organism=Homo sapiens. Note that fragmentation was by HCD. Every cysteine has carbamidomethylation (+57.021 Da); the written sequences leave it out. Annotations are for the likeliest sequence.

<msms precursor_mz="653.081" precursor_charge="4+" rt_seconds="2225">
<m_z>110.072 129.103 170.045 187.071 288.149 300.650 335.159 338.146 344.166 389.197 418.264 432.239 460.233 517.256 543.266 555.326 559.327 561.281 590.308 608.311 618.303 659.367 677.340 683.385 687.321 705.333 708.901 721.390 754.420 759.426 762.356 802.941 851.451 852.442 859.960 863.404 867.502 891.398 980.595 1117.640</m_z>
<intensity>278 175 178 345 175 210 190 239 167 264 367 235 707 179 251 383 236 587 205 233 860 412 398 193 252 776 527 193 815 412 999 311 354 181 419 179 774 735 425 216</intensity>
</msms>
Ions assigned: [(110.072, "immonium H"), (129.103, "y1-H2O"), (187.071, "int. GE"), (288.149, "b2"), (300.650, "b6-H2O(2+)"), (338.146, "int. AEH"), (344.166, "b7-H2O(2+)"), (389.197, "b3"), (418.264, "y4"), (432.239, "a4"), (460.233, "b4"), (543.266, "b5-H2O"), (555.326, "y5"), (559.327, "y10(2+)"), (561.281, "b5"), (590.308, "a6"), (618.303, "b6"), (659.367, "y12(2+)"), (677.340, "a7"), (683.385, "y6"), (687.321, "b7-H2O"), (705.333, "b7"), (708.901, "y13(2+)"), (754.420, "y7"), (759.426, "y14(2+)"), (762.356, "b8"), (802.941, "y15(2+)"), (851.451, "y16-NH3(2+)"), (859.960, "y16(2+)"), (863.404, "b17-NH3(2+)"), (867.502, "y8"), (891.398, "b9"), (980.595, "y9"), (1117.640, "y10")]
Candidates, best first:
1. RMTATGSGENSTVAEHLIAQHSAIK - very high, 99%
Modified residues: none; Chemical formula: C108H181N35O38S; Backbone bonds with an ion: 19 of 24; Protein: COP9 signalosome complex subunit 6 (COPS6, Q7L5N1); Position in protein: 205-229; Protein's organism: Homo sapiens; Observed mass: 2608.295 Da; Residues the ladder does not order: R1-M2, A14-E15, S22-K25